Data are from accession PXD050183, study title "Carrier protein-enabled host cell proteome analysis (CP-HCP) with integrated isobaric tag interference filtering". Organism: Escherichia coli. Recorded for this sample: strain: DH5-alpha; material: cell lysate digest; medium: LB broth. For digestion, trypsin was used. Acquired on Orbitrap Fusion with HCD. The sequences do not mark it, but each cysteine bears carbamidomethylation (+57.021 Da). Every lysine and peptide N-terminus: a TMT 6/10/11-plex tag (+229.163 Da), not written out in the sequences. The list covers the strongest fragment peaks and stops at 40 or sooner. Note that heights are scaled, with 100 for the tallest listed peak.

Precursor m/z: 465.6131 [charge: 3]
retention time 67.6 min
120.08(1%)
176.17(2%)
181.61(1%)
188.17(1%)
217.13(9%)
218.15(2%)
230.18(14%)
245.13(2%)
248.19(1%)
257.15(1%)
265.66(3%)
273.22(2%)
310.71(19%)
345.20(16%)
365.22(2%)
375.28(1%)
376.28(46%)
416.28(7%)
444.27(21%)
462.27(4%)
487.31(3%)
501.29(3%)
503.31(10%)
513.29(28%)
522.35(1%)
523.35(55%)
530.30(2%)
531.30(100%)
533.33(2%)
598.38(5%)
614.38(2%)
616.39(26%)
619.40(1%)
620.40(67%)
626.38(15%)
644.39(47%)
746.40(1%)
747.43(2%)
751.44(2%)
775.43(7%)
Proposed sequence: DVSIMPFK
Confidence: 0.99
Calculated monoisotopic mass: 1393.8045 Da
Cleavages seen: 7 of 7
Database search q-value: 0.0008
Protein's organism: Escherichia coli
Precursor neutral mass: 1393.817 Da
Residues the ladder does not order: none
Peak annotations:
120.08(1%) "Imm-F"
176.17(2%) "n/a"
181.61(1%) "n/a"
188.17(1%) "n/a"
217.13(9%) "n/a"
218.15(2%) "n/a"
230.18(14%) "n/a"
245.13(2%) "n/a"
248.19(1%) "n/a"
257.15(1%) "n/a"
265.66(3%) "n/a"
273.22(2%) "n/a"
310.71(19%) "y3++"
345.20(16%) "b1"
365.22(2%) "n/a"
375.28(1%) "n/a"
376.28(46%) "y1"
416.28(7%) "a2"
444.27(21%) "b2"
462.27(4%) "n/a"
487.31(3%) "n/a"
501.29(3%) "n/a"
503.31(10%) "a3"
513.29(28%) "b3-H2O"
522.35(1%) "n/a"
523.35(55%) "y2"
530.30(2%) "n/a"
531.30(100%) "b3"
533.33(2%) "n/a"
598.38(5%) "n/a"
614.38(2%) "n/a"
616.39(26%) "a4"
619.40(1%) "n/a"
620.40(67%) "y3"
626.38(15%) "b4-H2O"
644.39(47%) "b4"
746.40(1%) "n/a"
747.43(2%) "a5"
751.44(2%) "y4"
775.43(7%) "b5"